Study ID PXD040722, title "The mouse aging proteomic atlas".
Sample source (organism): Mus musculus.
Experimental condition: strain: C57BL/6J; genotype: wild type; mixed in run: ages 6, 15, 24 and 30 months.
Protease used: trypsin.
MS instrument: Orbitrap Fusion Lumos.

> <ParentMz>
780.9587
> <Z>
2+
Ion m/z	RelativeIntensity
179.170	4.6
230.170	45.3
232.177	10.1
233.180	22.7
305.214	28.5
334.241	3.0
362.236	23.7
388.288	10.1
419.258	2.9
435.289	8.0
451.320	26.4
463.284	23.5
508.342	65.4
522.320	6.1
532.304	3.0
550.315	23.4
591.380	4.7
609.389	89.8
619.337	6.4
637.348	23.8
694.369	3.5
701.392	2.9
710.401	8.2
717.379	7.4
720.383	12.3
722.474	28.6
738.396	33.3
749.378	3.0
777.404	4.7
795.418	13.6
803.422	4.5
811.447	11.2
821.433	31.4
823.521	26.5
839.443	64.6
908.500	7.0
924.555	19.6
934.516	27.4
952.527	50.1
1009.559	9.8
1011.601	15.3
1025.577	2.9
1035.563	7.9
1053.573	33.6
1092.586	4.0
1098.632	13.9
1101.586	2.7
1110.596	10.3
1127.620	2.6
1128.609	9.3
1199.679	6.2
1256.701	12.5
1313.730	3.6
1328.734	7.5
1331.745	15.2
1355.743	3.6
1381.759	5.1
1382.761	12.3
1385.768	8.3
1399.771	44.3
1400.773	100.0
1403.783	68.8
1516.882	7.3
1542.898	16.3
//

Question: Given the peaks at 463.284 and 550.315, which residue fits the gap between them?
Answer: A difference of 87.031 is observed; it matches serine (S), residue mass 87.032.

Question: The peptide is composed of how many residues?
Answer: 10 residues long.

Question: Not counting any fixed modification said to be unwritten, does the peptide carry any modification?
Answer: Yes, the following: a TMTpro tag on the N-terminus and a TMTpro tag on K10.

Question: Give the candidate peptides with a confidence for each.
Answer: (+304.21)-GTSSTTITGK(+304.21) (high, 99%)

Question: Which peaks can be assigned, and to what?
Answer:
451.320  y1 +K(+304.21)
508.342  y2 +G
609.389  y3 +T
722.474  y4 +I
823.521  y5 +T
1011.601  y7 +ST
1098.632  y8 +S
1199.679  y9 +T
362.236  b1 +(+304.21)-G
463.284  b2 +T
550.315  b3 +S
637.348  b4 +S
738.396  b5 +T
839.443  b6 +T
952.527  b7 +I
1053.573  b8 +T
1110.596  b9 +G
591.380  y3-18
532.304  b3-18
619.337  b4-18
720.383  b5-18
821.433  b6-18
934.516  b7-18
1035.563  b8-18
1092.586  b9-18
334.241  a1
435.289  a2
522.320  a3
710.401  a5
811.447  a6
1025.577  a8
305.214  cleaved tag

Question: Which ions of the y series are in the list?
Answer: y1, y2, y3, y4, y5, y7, y8 and y9.

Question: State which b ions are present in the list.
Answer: b1, b2, b3, b4, b5, b6, b7, b8 and b9.

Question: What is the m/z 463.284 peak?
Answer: m/z 463.284 represents b2, namely the first 2 residues (GT), charge 1+.